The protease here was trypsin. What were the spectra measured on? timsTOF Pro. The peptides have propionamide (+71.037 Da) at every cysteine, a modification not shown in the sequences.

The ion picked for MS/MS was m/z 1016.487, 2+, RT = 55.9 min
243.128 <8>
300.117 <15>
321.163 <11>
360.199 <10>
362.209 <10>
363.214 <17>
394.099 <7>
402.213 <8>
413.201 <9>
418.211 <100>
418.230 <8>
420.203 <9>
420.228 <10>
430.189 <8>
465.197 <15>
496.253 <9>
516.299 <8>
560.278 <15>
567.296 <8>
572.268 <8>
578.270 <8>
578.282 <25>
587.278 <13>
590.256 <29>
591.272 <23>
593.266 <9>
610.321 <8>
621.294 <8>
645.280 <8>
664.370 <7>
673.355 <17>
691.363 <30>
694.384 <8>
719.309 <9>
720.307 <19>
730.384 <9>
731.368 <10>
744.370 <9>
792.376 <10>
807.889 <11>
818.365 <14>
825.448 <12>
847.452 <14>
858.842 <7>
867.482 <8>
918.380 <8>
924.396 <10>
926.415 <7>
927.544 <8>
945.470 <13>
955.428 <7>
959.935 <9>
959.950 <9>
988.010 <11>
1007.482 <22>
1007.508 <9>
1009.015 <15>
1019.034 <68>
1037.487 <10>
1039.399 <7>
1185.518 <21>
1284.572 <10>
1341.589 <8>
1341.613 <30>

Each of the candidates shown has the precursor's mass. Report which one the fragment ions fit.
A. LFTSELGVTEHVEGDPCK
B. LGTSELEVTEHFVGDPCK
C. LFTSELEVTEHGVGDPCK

LFTSELGVTEHVEGDPCK (A). b and y ions matched: 17 for A, 5 for B and 10 for C.

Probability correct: 99%
What each peak is:
321.163	y2
362.209	b3
418.211	y3
465.197	internal FTSE
560.278	b5-H2O
578.282	b5
590.256	y5
593.266	y10++
673.355	b6-H2O
691.363	b6
719.309	y6
730.384	b7-H2O
792.376	y14++
807.889	b15++
818.365	y7
847.452	b8
955.428	y8
959.950	y17++
1007.482	precursor-H2O++
1185.518	y10
1284.572	y11
1341.613	y12